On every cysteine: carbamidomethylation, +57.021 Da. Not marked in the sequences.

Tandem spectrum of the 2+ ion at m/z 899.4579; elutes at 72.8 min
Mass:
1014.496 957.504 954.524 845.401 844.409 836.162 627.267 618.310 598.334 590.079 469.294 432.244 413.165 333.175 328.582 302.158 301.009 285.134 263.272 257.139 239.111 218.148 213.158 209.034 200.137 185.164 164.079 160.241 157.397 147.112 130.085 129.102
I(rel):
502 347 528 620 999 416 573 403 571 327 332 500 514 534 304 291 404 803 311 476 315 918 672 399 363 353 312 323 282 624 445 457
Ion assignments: y8 (844.409), y2 (218.148), int FH (285.134), b2 (213.158), y1 (147.112), b5 (598.334), y3 (333.175), b8 (954.524), int PEAD (413.165), y10 (1014.496), y4 (432.244), int FH-CO (257.139), y1-H2O (129.102), y1-NH3 (130.085), y6 (618.310), y2-H2O (200.137), a2 (185.164), y9 (957.504), int HT (239.111)
Proposed peptides:
- LVFHTWGLPEADVDAK [99%]
Elemental formula: C84H124N20O24 | Bonds covered: 10 of 15 | Source protein: CinA-like protein (cinA, A0A0K2GDC1) | Position in protein: 195-210 | Stretches of unproven order: L1-V2, F3-T5, P9-E10, A11-D12

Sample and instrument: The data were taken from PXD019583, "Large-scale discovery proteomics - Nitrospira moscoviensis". In terms of species, the sample is from Nitrospira moscoviensis. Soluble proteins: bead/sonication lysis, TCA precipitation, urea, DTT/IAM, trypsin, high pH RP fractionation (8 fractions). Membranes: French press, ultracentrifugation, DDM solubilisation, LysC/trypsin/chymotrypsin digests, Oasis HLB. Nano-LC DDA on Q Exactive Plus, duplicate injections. Sample conditions: run type: fraction series; strain: M-1; genome: NZ_CP011801.1; material: cells; medium: NOB mineral salts medium with nitrite; setting: membrane bioreactor, steady state; extract: soluble protein fraction, high pH reversed-phase fractionated; fraction: high pH fraction 7. Enzyme: trypsin.